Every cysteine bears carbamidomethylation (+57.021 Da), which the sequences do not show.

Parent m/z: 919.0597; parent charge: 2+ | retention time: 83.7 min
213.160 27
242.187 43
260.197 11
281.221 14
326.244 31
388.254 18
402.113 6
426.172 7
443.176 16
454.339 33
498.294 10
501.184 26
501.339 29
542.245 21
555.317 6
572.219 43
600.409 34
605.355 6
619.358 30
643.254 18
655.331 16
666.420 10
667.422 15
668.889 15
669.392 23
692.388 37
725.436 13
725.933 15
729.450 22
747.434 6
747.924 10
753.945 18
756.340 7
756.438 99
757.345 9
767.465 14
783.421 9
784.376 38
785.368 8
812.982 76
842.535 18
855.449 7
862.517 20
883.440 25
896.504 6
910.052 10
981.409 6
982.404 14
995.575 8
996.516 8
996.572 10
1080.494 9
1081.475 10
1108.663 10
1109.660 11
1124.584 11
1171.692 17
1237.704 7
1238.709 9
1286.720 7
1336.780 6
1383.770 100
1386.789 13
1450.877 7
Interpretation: LVIKPDTEVIEVLGALK
Conf.: weak, 50%
Other possibilities: IVIKPDTEVIEVLGALK (weak, 50%)
Measured neutral mass: 1836.105 Da
Interpreted peaks under the best match:
1383.770,y13
756.438,y14^2
812.982,y15^2
242.187,y2-18
692.388,y13^2
600.409,y6
454.339,b4
326.244,b3
619.358,b11^2
501.339,y5
213.160,b2
669.392,b12^2+i
729.450,y7
542.245,int. PDTEV
862.517,y16^2
388.254,y4
842.535,y8
753.945,b14^2
1171.692,y11
655.331,int. PDTEVI
443.176,int. PDTE
725.933,b13^2+i
668.889,b12^2
767.465,b7
725.436,b13^2
260.197,y2
1109.660,b10+i
1108.663,b10
666.420,b6
996.572,b9+i
498.294,b9^2
747.924,y14-17^2
910.052,parent-18^2
1238.709,b11+i
995.575,b9
1237.704,b11
1286.720,y12
896.504,b8
747.434,y14-18^2
1336.780,b12

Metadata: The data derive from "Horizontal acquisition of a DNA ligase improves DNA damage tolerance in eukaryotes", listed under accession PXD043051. Derived from Adineta vaga. Sample details: material: whole animal soluble protein extract. For digestion, trypsin was used. Mass spectrometer: timsTOF Pro.